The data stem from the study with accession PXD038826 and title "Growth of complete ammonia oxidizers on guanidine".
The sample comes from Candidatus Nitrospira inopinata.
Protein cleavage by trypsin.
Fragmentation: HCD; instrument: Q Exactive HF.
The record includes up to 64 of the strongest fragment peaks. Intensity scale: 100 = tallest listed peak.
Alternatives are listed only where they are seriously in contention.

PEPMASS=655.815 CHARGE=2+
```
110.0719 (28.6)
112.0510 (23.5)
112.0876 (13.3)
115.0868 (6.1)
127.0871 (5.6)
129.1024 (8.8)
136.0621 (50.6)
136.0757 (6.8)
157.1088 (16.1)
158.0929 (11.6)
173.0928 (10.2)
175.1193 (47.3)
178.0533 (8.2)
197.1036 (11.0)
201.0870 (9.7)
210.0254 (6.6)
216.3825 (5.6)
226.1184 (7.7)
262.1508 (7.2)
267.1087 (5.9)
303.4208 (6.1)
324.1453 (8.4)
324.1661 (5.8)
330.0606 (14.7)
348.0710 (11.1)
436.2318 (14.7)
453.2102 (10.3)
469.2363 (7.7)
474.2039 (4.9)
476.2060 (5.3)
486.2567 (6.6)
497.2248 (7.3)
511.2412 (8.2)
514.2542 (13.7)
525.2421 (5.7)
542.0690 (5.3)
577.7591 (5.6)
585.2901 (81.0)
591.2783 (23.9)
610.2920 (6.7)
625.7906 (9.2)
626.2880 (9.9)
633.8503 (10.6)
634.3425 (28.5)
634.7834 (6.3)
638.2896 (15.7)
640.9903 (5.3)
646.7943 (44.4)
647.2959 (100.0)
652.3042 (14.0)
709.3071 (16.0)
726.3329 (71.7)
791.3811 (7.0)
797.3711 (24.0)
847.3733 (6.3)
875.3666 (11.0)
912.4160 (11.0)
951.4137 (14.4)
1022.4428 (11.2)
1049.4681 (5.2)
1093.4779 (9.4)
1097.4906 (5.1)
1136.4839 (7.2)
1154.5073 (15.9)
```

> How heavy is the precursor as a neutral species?
That works out to 1309.615 Da: (m/z − 1.00728) × 2.

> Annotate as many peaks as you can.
{"175.1193": "y1 +R", "262.1508": "y2 +S", "585.2901": "y4 +WH", "797.3711": "y6 +PD", "1097.4906": "y8 +YH", "1154.5073": "y9 +G", "577.7591": "y9++", "514.2542": "b4", "726.3329": "b6 +PD", "912.4160": "b7 +W", "1049.4681": "b8 +H", "525.2421": "b8++", "157.1088": "y1-H2O", "158.0929": "y1-NH3", "197.1036": "b2-NH3", "497.2248": "b4-NH3", "709.3071": "b6-NH3", "486.2567": "a4", "647.2959": "parent-NH3++", "324.1453": "int(WH)", "110.0719": "imm. H", "112.0876": "imm. R-NH3", "136.0757": "imm. Y"}

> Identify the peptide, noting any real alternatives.
RGYHPDWHSR
Confidence: 99%